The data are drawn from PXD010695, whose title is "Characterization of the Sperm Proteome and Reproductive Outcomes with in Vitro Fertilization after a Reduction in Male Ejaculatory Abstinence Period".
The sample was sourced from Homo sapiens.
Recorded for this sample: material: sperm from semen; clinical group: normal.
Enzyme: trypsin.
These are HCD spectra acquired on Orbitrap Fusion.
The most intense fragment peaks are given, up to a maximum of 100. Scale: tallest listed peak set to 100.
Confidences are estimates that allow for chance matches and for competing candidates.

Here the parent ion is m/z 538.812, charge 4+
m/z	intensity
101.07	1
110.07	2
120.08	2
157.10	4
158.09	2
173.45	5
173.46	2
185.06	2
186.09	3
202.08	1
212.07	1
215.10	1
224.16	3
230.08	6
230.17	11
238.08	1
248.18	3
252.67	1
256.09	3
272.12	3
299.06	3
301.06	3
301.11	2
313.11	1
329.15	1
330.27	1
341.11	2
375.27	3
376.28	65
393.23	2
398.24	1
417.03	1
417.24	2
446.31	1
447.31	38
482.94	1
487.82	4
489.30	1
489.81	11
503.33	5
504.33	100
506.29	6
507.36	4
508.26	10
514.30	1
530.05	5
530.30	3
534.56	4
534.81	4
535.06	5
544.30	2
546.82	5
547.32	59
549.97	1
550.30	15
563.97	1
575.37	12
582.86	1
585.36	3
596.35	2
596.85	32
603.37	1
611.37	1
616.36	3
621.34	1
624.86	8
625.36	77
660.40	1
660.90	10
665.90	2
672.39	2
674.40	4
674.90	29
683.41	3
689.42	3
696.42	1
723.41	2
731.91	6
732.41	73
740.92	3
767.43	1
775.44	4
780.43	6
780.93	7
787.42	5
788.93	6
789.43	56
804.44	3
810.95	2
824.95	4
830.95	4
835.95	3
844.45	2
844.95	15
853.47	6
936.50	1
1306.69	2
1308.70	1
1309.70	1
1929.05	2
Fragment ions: 157.10: internal VG, 158.09: internal NA-CO, 186.09: internal NA, 202.08: internal DN-CO, 215.10: internal DV, 224.16: y2++, 230.08: internal DN, 230.17: whole tag, 252.67: y3++, 272.12: internal DVG, 301.11: internal DNA, 329.15: internal VDN, 376.28: y1, 393.23: b1, 447.31: y2, 489.81: b4++, 504.33: y3, 508.26: b2, 530.30: y9++, 534.56: precursor-NH3++++, 534.81: precursor-NH3++++ isotope, 535.06: precursor-NH3++++ 2nd isotope, 547.32: b5++, 575.37: y4, 596.85: b6++, 616.36: b7-H2O++, 621.34: b3, 625.36: b7++, 665.90: b8-H2O++, 672.39: y5-NH3, 674.90: b8++, 689.42: y5, 723.41: b9-H2O++, 732.41: b9++, 780.43: b10-H2O++, 780.93: b10-NH3++, 787.42: y6-NH3, 789.43: b10++, 804.44: y6, 824.95: b11++, 844.95: b12-NH3++, 853.47: b12++
ID: (+229.16)-YDIK(+229.16)DVGVDNAGAK(+229.16) - 99%
Modified residues: a TMT 6/10/11-plex tag on the N-terminus, a TMT 6/10/11-plex tag on K4 and a TMT 6/10/11-plex tag on K14
Formula: C87[13C]12H161N20[15N]3O29
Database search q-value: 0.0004
Stretches of unproven order: none